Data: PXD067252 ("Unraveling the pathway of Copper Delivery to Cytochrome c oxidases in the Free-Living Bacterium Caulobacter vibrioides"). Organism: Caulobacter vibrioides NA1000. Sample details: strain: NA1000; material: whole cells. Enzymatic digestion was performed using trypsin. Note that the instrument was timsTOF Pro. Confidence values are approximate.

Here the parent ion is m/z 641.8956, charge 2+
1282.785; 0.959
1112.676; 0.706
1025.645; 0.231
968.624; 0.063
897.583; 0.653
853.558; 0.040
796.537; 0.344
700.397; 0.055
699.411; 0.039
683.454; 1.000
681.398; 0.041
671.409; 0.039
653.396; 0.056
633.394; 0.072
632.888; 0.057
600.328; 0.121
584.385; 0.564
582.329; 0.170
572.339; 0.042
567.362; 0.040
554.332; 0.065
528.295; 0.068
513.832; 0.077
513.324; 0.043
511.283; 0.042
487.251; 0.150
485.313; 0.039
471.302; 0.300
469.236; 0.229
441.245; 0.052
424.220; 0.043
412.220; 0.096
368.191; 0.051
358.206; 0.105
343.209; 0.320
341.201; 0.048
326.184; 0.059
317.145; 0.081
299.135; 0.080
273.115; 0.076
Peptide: GLSGATIVIKPAR
Match confidence: secure
Chemical formula: C57H103N17O16 | Theoretical neutral mass: 1281.7769 Da | Precursor error: -0.2 ppm | Bond coverage: 9 of 12 | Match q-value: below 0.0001 | Species: Caulobacter vibrioides | Observed mass: 1281.777 Da | Residues the ladder does not order: G1-L2, P11-R13
Marked peaks: {"317.145": "internal SGAT", "326.184": "y3-NH3", "343.209": "y3", "368.191": "b5-H2O", "469.236": "b6-H2O", "471.302": "y4", "487.251": "b6", "513.324": "y10(2+)", "567.362": "y5-NH3", "572.339": "a7", "582.329": "b7-H2O", "584.385": "y5", "600.328": "b7", "632.888": "parent-H2O(2+)", "633.394": "parent-H2O(2+) iso1", "671.409": "a8", "681.398": "b8-H2O", "683.454": "y6", "699.411": "b8", "796.537": "y7", "897.583": "y8", "968.624": "y9", "1025.645": "y10", "1112.676": "y11", "1282.785": "parent"}